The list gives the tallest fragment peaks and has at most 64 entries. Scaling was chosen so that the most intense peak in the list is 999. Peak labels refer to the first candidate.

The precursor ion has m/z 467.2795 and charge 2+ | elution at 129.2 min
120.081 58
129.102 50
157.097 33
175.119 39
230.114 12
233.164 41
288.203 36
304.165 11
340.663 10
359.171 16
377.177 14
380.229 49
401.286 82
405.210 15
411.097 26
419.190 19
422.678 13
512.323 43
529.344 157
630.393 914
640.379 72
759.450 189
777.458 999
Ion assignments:
| m/z | ion |
|---|---|
| 175.12 | y1 +R |
| 288.20 | y2 +L |
| 401.29 | y3 +I |
| 529.34 | y4 +Q |
| 630.39 | y5 +T |
| 777.46 | y6 +F |
| 157.10 | b1 +[Carbamyl]-L |
| 304.17 | b2 +F |
| 405.21 | b3 +T |
| 512.32 | y4-NH3 |
| 380.23 | y6-H2O^2+ |
| 129.10 | a1 |
| 230.11 | internal-TQ |
| 120.08 | Imm-F |
First choice: [Carbamyl]-LFTQILR, 85%
Modifications: carbamylation on the N-terminus
Calculated mass: 932.5444 Da
Bond coverage: 6 of 6
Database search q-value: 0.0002
Source protein: Ras-related protein R-Ras (RRAS, P10301)
Residues: 122-128
Residues the ladder does not order: none

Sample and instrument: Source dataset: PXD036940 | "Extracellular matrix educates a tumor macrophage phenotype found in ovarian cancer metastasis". The specimen is from Homo sapiens. Conditions of this sample: clinical group: ovarian cancer metastasis; extract: ECM enrichment, urea solubilization, trypsin digest. Digestion enzyme: trypsin. Tandem mass spectra were obtained on Q Exactive.